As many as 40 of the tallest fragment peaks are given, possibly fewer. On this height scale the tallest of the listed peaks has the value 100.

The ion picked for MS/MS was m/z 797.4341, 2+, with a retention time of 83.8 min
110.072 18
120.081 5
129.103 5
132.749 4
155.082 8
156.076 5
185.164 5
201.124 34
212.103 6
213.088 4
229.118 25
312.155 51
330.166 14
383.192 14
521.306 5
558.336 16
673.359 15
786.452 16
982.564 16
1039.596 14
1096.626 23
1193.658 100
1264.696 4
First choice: DLTAPGGPVLDNLGVR
Probability correct: 99%
Monoisotopic mass: 1592.8522 Da
Mass error: +0.9 ppm
Cleavages seen: 9 of 15
Fragment matches:
- 558.336: y5
- 673.359: y6
- 786.452: y7
- 982.564: y9
- 1039.596: y10
- 1096.626: y11
- 1193.658: y12
- 1264.696: y13
- 229.118: b2
- 330.166: b3
- 312.155: b3-H2O
- 383.192: b4-H2O
- 201.124: a2
- 155.082: int. PG
- 212.103: int. PGG
- 521.306: int. PGGPVL

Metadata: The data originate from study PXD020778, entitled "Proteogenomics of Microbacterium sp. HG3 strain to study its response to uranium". Species: Microbacterium sp. Recorded for this sample: strain: HG3. Proteins were digested with trypsin. MS instrument: Q Exactive HF.